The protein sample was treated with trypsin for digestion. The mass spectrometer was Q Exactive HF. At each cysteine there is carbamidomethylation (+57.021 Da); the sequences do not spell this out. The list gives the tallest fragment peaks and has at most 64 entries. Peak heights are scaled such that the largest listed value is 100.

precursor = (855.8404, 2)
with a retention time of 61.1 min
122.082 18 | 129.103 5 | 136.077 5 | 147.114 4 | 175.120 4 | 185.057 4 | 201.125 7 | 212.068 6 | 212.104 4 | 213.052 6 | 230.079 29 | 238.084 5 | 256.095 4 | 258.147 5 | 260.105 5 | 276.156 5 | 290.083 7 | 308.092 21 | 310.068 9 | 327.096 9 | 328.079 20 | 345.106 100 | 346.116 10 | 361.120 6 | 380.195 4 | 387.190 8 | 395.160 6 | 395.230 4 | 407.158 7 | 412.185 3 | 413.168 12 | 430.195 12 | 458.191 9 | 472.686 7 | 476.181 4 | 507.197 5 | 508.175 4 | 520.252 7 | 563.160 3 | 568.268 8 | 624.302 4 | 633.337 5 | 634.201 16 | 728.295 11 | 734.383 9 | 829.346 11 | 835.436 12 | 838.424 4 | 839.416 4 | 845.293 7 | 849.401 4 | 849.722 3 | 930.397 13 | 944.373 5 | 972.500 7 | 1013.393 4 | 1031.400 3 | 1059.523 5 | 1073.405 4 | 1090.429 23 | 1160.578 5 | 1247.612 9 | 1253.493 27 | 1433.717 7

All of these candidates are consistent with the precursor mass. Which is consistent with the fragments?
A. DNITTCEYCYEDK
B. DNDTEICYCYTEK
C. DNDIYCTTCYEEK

Answer: C
Counting the matched b and y ions gives 2 for A, 4 for B and 11 for C.

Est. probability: 99%
Annotated peaks: 129.103 is y(1)-H2O; 136.077 is Imm-Y; 147.114 is y(1); 212.068 is b(2)-H2O; 213.052 is b(2)-NH3; 230.079 is b(2); 258.147 is y(2)-H2O; 276.156 is y(2); 327.096 is b(3)-H2O; 328.079 is b(3)-NH3; 345.106 is b(3); 387.190 is y(3)-H2O; 430.195 is a(4); 458.191 is b(4); 568.268 is y(4); 728.295 is y(5); 829.346 is y(6); 930.397 is y(7); 1073.405 is y(8)-NH3; 1090.429 is y(8); 1253.493 is y(9)